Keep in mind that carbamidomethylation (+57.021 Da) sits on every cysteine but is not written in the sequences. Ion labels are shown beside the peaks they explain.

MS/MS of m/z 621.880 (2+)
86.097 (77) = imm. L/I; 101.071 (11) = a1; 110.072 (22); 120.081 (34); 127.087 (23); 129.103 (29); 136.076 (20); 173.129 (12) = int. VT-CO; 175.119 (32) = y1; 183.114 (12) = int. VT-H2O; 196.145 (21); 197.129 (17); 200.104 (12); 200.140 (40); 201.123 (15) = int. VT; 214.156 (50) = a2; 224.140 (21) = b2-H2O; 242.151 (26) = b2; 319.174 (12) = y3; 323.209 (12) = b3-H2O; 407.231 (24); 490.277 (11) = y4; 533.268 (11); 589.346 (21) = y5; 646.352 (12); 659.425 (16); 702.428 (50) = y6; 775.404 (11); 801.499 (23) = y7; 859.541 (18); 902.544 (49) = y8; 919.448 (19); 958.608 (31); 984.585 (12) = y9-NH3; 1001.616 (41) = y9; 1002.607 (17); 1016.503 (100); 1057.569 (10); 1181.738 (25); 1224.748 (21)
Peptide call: QIVTVLVK(+43.01)GSR
Match confidence: very likely, 90%
Other candidates: nothing close
Theoretical neutral mass: 1241.7456 Da | Backbone bonds with an ion: 8 of 10 | Species: Enterobacter cloacae | Neutral mass: 1241.745 Da | Residues whose order the peaks leave open: Q1-I2, G9-S10

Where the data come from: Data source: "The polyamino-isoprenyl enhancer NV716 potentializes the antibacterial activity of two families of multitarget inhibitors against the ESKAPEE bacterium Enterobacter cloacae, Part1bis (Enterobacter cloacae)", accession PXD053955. Sampled organism(s): Enterobacter cloacae. The sample: strain: ATCC 23355; material: cell lysate; extract: streptavidin enrichment of click-labelled proteins. Protein cleavage by trypsin. Data acquired on Q Exactive Plus. Fragment peaks have been charge-reduced to 1+ wherever their charge could be determined.